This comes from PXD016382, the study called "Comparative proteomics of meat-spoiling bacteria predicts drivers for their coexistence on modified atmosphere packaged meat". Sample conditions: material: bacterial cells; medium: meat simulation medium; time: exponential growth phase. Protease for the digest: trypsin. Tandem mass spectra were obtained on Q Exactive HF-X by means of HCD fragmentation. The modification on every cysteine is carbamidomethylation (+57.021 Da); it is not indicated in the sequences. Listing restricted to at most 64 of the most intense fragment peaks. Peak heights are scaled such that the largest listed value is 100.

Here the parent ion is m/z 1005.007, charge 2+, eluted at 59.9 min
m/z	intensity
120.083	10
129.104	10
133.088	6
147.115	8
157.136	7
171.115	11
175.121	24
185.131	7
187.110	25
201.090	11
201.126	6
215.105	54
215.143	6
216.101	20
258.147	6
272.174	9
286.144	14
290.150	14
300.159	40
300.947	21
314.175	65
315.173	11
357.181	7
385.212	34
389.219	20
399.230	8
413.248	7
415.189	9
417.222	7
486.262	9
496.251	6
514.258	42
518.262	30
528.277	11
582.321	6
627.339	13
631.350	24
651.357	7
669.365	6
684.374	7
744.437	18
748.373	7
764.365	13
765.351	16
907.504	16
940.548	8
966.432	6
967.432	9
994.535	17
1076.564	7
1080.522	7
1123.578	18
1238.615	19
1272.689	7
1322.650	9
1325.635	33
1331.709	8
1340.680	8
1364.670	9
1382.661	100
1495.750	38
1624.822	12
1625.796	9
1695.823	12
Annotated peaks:
175.121	y1 +R
290.150	y2 +D
389.219	y3 +V
518.262	y4 +E
631.350	y5 +L
744.437	y6 +L
907.504	y7 +Y
994.535	y8 +S
1123.578	y9 +E
1238.615	y10 +D
1325.635	y11 +S
1382.661	y12 +G
1495.750	y13 +L
748.373	y13^2
1695.823	y15 +AE
215.105	b2 +DV
314.175	b3 +V
385.212	b4 +A
514.258	b5 +E
627.339	b6 +L
684.374	b7 +G
496.251	b5-H2O
187.110	a2
486.262	a5
171.115	VA internal
201.090	AE internal
258.147	LGS internal
300.159	VAE internal
399.230	VVAE internal
413.248	VAEL internal
ID: DVVAELGSDESYLLEVDR
Confidence: high
Elemental formula: C86H137N21O34; Monoisotopic mass: 2007.9637 Da; Intensity explained: 70%; Backbone bonds with an ion: 16 of 17; Protein match: UDP-N-acetylmuramoyl-L-alanyl-D-glutamate--2,6-diaminopimelate ligase (murE, A0AAW9JXV3); Species: Carnobacterium maltaromaticum